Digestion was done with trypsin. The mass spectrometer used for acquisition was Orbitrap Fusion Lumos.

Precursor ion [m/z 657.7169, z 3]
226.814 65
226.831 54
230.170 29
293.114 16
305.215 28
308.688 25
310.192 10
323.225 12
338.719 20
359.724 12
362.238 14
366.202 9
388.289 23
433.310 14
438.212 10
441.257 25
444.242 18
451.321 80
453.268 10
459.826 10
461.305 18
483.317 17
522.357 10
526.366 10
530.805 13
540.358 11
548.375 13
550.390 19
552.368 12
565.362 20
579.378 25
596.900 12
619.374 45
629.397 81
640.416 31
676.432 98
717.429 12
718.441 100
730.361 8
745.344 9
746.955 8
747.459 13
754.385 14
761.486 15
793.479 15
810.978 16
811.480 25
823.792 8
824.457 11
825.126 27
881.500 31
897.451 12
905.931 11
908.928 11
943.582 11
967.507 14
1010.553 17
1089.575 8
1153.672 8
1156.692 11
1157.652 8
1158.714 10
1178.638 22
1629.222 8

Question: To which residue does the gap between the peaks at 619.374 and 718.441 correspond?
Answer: Gap: 99.067 | Match: valine (V) | Residue mass: 99.068

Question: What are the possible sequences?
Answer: [TMTpro]-SNLVYEVSVPGAK[TMTpro]
Posterior probability: 99%
Close rivals: none found

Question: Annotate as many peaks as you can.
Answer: 305.215 intact tag; 338.719 y4^2+; 433.310 y1-H2O; 451.321 y1; 522.357 y2; 579.378 y3; 619.374 b3; 676.432 y4; 718.441 b4; 881.500 b5; 943.582 y7-H2O; 1010.553 b6; 1178.638 b8-H2O